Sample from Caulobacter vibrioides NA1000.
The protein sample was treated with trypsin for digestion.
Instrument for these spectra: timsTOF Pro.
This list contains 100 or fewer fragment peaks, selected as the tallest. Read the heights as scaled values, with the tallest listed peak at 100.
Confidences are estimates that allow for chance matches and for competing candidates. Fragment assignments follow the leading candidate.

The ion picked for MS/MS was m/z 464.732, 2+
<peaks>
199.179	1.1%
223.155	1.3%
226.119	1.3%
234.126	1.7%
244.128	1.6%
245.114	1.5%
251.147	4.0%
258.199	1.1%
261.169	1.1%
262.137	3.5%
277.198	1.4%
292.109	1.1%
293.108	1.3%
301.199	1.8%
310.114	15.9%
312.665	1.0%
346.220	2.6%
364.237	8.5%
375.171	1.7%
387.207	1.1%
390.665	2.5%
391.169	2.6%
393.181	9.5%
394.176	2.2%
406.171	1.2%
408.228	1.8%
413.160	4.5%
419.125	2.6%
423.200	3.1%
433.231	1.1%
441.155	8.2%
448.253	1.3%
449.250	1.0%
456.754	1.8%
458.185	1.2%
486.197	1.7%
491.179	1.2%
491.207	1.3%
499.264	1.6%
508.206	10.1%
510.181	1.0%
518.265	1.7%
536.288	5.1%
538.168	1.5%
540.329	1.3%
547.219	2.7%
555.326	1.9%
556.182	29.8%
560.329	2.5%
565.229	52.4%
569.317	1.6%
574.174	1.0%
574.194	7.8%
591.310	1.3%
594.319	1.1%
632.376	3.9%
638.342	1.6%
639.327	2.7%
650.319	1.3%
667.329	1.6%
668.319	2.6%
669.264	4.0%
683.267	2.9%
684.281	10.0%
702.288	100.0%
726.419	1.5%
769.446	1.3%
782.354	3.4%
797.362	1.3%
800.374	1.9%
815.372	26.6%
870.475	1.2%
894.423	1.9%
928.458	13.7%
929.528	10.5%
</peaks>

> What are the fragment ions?
y2 +DK 262.14; y3 +M 393.18; y4 +D 508.21; y5 +G 565.23; y6 +H 702.29; y7 +L 815.37; b3 +LLH 364.24; b5 +GD 536.29; b6 +M 667.33; b7 +D 782.35; y2-H2O 244.13; y2-NH3 245.11; y3-H2O 375.17; y4-NH3 491.18; y5-H2O 547.22; y6-H2O 684.28; y7-H2O 797.36; b3-H2O 346.22; b5-H2O 518.27; a2 199.18; a6 639.33; parent 928.46; int. HGD 310.11; int. GDMD 419.13; int. LHGD 423.20; int. HGDM 441.16

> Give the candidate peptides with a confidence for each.
LLHGDMDK
Probability: 0.99

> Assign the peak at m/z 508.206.
The ion observed at m/z 508.206 is y4. It represents the last 4 residues (DMDK), charge 1+.